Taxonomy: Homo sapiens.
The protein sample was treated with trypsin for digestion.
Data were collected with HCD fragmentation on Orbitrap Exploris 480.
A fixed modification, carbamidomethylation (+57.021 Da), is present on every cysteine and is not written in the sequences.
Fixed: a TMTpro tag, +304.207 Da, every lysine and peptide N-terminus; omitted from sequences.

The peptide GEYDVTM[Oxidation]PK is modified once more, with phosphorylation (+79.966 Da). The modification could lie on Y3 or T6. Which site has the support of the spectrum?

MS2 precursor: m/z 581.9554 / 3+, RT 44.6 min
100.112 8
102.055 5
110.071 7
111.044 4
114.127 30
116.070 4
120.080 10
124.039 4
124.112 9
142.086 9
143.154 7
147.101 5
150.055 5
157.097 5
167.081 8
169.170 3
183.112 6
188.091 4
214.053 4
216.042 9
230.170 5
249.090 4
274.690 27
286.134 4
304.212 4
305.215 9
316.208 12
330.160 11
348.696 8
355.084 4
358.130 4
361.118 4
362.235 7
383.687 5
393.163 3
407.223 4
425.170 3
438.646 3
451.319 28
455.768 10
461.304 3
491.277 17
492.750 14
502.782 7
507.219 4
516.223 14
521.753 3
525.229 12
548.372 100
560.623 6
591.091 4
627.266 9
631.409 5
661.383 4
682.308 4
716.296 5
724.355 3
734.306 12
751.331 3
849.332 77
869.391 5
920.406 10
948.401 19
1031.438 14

GEY[Phospho]DVTM[Oxidation]PK, modified at Y3. The modification must be on Y3, not on T6, to fit b3 at 734.306, b4 at 849.332 and b5 at 948.401.

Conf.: 0.99
Peak assignments: 548.372 = y2 | 849.332 = b4 | 451.319 = y1 | 274.690 = y2(2+) | 948.401 = b5 | 491.277 = b2 | 1031.438 = b6-H2O | 734.306 = b3 | 920.406 = a5 | 216.042 = Y(ph) immonium | 305.215 = tag ion | 362.235 = b1 | 560.623 = precursor-CH4SO(3+) | 102.055 = E immonium | 716.296 = b3-H2O | 631.409 = y3-CH4SO | 249.090 = TM[Oxidation] internal